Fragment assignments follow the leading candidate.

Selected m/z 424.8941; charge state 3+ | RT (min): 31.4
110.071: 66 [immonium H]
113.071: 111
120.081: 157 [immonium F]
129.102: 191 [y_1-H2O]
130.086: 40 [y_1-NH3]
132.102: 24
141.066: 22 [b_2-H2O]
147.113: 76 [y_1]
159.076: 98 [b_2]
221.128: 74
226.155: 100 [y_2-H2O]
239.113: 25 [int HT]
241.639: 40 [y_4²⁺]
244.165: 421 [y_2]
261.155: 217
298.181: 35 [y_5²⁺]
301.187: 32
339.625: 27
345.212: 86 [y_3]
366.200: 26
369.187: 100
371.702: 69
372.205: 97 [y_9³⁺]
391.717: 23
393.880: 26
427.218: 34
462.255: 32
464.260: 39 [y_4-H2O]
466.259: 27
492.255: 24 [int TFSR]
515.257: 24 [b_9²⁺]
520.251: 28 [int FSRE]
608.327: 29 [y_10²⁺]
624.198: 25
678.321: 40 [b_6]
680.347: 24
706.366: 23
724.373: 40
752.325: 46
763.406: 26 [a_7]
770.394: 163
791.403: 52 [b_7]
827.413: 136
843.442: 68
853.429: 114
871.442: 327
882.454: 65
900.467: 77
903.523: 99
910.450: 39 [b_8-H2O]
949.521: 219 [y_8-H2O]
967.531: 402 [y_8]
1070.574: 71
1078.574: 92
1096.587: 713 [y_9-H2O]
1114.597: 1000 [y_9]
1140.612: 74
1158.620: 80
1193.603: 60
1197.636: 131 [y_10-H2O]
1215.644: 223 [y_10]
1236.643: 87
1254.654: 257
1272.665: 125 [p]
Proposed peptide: GTFSRELHTPK [near certain]
Mods: none | Theoretical neutral mass: 1271.6622 Da | Precursor error: -1.4 ppm | Intensity explained: 62% | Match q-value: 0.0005 | From protein: Protein FAM53B (FAM53B, Q14153) | Protein positions: 20-30 | Protein's organism: Homo sapiens | Residues whose order the peaks leave open: S4-E6

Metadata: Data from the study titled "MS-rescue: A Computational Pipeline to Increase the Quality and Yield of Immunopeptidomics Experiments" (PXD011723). The sample was obtained from Homo sapiens. Data were acquired on peptides that had not been treated with a protease. Acquisition instrument: Orbitrap Fusion Lumos.